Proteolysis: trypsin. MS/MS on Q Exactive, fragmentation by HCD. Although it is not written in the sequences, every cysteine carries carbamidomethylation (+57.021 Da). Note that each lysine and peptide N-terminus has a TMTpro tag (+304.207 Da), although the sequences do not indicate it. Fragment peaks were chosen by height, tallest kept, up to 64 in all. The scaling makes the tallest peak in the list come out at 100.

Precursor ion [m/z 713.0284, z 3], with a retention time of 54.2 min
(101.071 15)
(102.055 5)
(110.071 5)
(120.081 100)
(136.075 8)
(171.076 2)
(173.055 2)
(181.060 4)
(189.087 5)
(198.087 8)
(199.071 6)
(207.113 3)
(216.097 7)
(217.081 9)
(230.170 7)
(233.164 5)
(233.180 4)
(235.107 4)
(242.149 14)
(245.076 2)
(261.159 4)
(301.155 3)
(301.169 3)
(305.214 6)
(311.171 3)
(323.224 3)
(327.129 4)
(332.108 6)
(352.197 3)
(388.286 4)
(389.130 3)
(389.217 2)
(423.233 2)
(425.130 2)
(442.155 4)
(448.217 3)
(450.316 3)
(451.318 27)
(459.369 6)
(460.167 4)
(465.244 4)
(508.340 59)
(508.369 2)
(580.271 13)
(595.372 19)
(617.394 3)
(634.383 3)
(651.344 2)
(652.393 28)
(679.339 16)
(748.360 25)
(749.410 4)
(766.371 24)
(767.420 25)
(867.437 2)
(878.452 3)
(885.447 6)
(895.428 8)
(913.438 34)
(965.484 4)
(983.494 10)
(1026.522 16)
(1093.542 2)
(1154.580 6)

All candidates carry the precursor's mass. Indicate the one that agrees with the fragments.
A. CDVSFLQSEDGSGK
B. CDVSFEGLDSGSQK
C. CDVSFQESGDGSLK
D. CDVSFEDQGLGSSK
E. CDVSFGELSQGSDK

Answer: A
Counting the matched b and y ions gives 13 for A, 6 for B, 6 for C, 6 for D and 6 for E.

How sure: very high, 99%
Fragment matches:
immonium Q: 101.071
immonium E: 102.055
immonium F: 120.081
internal-DG: 173.055
internal-SE-CO: 189.087
internal-QS-H2O: 198.087
internal-SE-H2O: 199.071
internal-SF-CO: 207.113
internal-QS: 216.097
internal-SE: 217.081
internal-FL-CO: 233.164
internal-SF: 235.107
internal-LQ: 242.149
internal-ED: 245.076
internal-FL: 261.159
tag ion: 305.214
internal-SED: 332.108
internal-SEDG: 389.130
internal-FLQ: 389.217
y1: 451.318
internal-QSED: 460.167
b1: 465.244
y2: 508.340
b2: 580.271
y3: 595.372
y4-H2O: 634.383
a3: 651.344
y4: 652.393
b3: 679.339
b4-H2O: 748.360
y5-H2O: 749.410
b4: 766.371
y5: 767.420
y6-H2O: 878.452
a5: 885.447
b5-H2O: 895.428
b5: 913.438
y7-H2O: 965.484
y7: 983.494
b6: 1026.522
y8-H2O: 1093.542
b7: 1154.580